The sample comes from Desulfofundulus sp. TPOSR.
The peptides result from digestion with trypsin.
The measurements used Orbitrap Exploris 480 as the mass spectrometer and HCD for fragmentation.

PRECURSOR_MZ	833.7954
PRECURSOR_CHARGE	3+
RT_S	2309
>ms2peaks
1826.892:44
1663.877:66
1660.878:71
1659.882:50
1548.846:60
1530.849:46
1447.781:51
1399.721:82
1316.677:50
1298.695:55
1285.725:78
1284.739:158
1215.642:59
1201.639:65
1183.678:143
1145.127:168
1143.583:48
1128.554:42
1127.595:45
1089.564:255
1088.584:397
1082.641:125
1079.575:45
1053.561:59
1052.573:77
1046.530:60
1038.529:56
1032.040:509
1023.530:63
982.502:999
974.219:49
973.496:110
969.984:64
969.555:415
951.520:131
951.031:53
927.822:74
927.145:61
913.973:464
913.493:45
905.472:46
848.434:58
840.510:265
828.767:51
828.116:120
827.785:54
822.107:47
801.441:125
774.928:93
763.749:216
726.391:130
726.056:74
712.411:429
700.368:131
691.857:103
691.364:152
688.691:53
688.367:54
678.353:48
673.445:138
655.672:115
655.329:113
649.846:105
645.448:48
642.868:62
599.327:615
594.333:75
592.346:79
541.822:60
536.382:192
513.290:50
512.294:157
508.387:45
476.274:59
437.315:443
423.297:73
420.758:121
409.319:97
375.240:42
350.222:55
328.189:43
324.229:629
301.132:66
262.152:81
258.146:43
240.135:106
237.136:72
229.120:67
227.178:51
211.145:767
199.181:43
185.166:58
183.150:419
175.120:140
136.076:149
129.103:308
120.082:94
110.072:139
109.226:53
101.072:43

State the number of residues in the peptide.
It has 21 residues.

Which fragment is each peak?
175.120 [y1 +R], 262.152 [y2 +S], 375.240 [y3 +L], 512.294 [y4 +H], 599.327 [y5 +S], 712.411 [y6 +I], 840.510 [y7 +K], 420.758 [y7²⁺], 969.555 [y8 +E], 1082.641 [y9 +I], 541.822 [y9²⁺], 1183.678 [y10 +T], 592.346 [y10²⁺], 1284.739 [y11 +T], 642.868 [y11²⁺], 1447.781 [y12 +Y], 1548.846 [y13 +T], 774.928 [y13²⁺], 1663.877 [y14 +D], 913.973 [y15²⁺ +Y], 982.502 [y16²⁺ +H], 1032.040 [y17²⁺ +V], 1088.584 [y18²⁺ +L], 726.056 [y18³⁺], 1145.127 [y19²⁺ +I], 763.749 [y19³⁺], 1201.639 [y20²⁺ +L], 801.441 [y20³⁺], 211.145 [b2 +PL], 324.229 [b3 +I], 437.315 [b4 +L], 536.382 [b5 +V], 673.445 [b6 +H], 951.520 [b8 +YD], 476.274 [b8²⁺], 1052.573 [b9 +T], 1215.642 [b10 +Y], 1316.677 [b11 +T], 1530.849 [b13 +TI], 1659.882 [b14 +E], 951.031 [b16²⁺ +KI], 905.472 [y15-NH3²⁺], 973.496 [y16-H2O²⁺], 1023.530 [y17-NH3²⁺], 1079.575 [y18-H2O²⁺], 1298.695 [b11-H2O], 649.846 [b11-H2O²⁺], 1399.721 [b12-H2O], 700.368 [b12-H2O²⁺], 183.150 [a2], 409.319 [a4], 508.387 [a5], 645.448 [a6], 827.785 [parent-H2O³⁺], 828.116 [parent-NH3³⁺], 199.181 [LI-CO internal], 227.178 [LI internal], 237.136 [VH internal], 240.135 [EK-H2O internal], 258.146 [EK internal], 301.132 [HY internal], 350.222 [LVH internal], 110.072 [H immonium], 136.076 [Y immonium], 726.391 [y18³⁺+i], 1660.878 [b14+i]

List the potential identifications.
PLILVHYDTYTTIEKISHLSR
Assignment confidence: 99%